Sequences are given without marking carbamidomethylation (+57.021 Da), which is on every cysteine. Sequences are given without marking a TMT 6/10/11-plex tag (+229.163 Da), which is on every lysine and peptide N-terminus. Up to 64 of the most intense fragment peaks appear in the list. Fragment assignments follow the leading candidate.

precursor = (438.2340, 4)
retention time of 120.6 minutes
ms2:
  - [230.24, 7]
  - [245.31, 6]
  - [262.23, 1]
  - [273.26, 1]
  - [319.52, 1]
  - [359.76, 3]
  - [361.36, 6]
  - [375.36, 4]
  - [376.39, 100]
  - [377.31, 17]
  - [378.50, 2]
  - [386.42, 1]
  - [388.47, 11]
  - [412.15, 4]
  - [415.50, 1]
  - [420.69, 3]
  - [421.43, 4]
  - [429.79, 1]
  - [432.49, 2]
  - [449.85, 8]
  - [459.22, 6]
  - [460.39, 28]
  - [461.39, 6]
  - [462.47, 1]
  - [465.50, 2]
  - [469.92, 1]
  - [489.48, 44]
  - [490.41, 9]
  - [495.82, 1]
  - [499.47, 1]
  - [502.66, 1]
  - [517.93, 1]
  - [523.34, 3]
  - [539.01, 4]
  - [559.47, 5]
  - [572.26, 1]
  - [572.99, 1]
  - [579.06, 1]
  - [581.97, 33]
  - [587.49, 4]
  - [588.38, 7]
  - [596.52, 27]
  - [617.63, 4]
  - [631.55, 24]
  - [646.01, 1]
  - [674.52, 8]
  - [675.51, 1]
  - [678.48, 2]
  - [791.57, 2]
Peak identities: 376.39: y1 | 489.48: y2 | 245.31: y2^2 | 539.01: y7^2 | 596.52: y8^2 | 361.36: b1 | 460.39: b2 | 559.47: b3 | 674.52: b4 | 581.97: b8^2 | 631.55: b9^2 | 587.49: y8-H2O^2 | 377.31: y1+i | 461.39: b2+i | 490.41: y2+i | 675.51: b4+i
Best match: MVVDSAYEVIK, carrying a calcium ion in place of two protons (+37.947 Da) at an undetermined site
Probability correct: 0.90
Source protein: L-lactate dehydrogenase B chain (Ldhb, P16125)
Location: 234-244
Organism: Mus musculus
Precursor neutral mass: 1748.907 Da

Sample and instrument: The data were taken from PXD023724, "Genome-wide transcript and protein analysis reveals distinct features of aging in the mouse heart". Species sampled: Mus musculus. Experimental condition: strain: Diversity Outbred; material: heart; mixed in run: 10 mice of ages 6, 12 and 18 months, both sexes. Proteolysis was carried out with trypsin. Fragmentation by CID; spectra measured on Orbitrap Fusion. Fragment tolerance: 0.5 m/z.